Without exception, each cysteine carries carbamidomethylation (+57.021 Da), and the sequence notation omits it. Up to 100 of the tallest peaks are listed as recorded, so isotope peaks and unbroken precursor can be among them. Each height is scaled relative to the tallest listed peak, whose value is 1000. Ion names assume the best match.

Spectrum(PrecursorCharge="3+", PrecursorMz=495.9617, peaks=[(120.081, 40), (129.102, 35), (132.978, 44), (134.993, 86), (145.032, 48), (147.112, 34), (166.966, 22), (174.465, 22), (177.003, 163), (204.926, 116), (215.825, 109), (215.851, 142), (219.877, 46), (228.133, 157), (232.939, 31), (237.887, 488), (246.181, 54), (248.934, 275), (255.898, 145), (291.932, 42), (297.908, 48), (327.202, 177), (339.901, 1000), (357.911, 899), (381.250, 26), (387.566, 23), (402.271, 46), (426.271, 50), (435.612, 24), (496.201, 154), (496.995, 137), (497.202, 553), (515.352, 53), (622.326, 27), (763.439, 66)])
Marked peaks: 129.102 y(1)-H2O, 147.112 y(1), 228.133 b(2), 246.181 y(2), 327.202 b(3), 402.271 y(4), 426.271 b(4), 515.352 y(5), 763.439 y(7)
Peptide: LNVVPTVTM[Oxidation]LGVVK (90%)
PTMs: oxidation on M9 | Formula: C67H120N16O19S | Monoisotopic mass: 1484.8636 Da | Error: -0.2 ppm | Matched intensity: 12% | Cleavages seen: 8 of 13 | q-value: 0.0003 | Source protein: V-type proton ATPase subunit D (LOC100824871, I1J2G8) | Position in protein: 8-21 | Taxon: Brachypodium distachyon | Residues whose order the peaks leave open: L1-N2, P5-V7, T8-M9, G11-V12

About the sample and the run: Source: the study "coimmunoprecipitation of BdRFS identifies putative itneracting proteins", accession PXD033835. Species of origin: Brachypodium distachyon. Sample conditions: material: leaf; health: healthy; extract: co-immunoprecipitation eluate, in-gel trypsin digest. The peptides come from proteins digested with trypsin. The mass spectrometer used for acquisition was Q Exactive HF. The software merged each recognised isotope cluster into one peak at charge 1.